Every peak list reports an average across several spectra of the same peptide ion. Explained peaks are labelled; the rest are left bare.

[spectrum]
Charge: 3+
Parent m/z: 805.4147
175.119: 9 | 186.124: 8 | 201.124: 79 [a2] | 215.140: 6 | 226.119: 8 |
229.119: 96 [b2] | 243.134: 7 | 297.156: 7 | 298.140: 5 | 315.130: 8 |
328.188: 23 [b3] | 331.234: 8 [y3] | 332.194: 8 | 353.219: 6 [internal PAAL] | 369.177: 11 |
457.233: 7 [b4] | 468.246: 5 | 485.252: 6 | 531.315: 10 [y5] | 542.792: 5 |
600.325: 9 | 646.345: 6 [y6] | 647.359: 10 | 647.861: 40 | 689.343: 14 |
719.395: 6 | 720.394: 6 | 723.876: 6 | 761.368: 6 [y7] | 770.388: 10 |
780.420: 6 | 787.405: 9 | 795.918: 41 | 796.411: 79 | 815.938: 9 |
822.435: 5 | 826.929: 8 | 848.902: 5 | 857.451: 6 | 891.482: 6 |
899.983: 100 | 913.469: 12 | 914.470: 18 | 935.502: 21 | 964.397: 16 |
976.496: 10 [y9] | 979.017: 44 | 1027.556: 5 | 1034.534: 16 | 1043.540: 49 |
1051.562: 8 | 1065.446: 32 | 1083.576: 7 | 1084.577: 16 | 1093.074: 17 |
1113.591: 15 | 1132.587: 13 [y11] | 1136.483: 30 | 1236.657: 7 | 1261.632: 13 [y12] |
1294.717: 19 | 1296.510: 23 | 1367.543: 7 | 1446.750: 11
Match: DLVESAPAALK(cm)EGVSKDDAEALK
Estimated confidence: fairly confident
Formula: C103H172N26O40
Theoretical neutral mass: 2413.2224 Da
Protein's organism: Escherichia coli
Residues whose order the peaks leave open: D1-L2, S5-K11, G13-V14, S15-K16, A19-E20, A21-K23

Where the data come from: Derived from Escherichia coli. Tandem mass spectra were obtained by HCD.